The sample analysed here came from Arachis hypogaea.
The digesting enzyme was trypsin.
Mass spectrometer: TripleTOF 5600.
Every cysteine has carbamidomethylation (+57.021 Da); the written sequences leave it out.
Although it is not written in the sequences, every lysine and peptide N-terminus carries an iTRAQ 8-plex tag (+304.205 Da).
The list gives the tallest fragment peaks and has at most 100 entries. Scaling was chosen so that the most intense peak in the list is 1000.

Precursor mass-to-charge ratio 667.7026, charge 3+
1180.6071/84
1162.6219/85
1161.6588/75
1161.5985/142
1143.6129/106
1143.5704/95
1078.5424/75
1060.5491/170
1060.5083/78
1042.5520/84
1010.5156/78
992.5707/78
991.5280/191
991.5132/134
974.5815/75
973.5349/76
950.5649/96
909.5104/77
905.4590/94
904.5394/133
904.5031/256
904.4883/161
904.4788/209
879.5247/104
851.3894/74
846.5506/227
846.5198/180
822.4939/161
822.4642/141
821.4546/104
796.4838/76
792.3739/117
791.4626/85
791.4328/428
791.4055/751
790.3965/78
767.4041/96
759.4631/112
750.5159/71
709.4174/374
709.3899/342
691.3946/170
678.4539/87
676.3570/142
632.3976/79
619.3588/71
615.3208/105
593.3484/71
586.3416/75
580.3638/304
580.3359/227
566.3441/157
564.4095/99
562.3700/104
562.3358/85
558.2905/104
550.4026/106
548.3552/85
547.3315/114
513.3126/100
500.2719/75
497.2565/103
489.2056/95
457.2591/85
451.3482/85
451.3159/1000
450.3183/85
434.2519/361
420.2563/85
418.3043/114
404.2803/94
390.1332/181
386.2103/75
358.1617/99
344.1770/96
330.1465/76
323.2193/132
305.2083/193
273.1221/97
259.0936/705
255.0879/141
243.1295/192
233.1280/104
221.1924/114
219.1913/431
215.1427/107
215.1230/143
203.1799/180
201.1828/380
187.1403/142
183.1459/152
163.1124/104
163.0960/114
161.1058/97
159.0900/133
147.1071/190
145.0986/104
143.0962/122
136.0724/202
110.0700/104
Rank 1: ELEDLSSTLEEK
Chance of being right: 99%
Error: +4.2 ppm
Intensity explained: 28%
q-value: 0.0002
Observed mass: 2000.086 Da
Stretches of unproven order: E3-D4
Peak assignments:
* 451.3159 = y1
* 791.4055 = b4
* 434.2519 = b1
* 709.3899 = y3
* 580.3638 = y2
* 305.2083 = whole tag
* 991.5280 = b6
* 691.3946 = y3-H2O
* 1060.5491 = b7-H2O
* 822.4939 = y4
* 904.4883 = b5
* 1161.5985 = b8-H2O
* 547.3315 = b2
* 358.1617 = int. LED
* 344.1770 = int. TLE
* 992.5707 = y6-H2O
* 1078.5424 = b7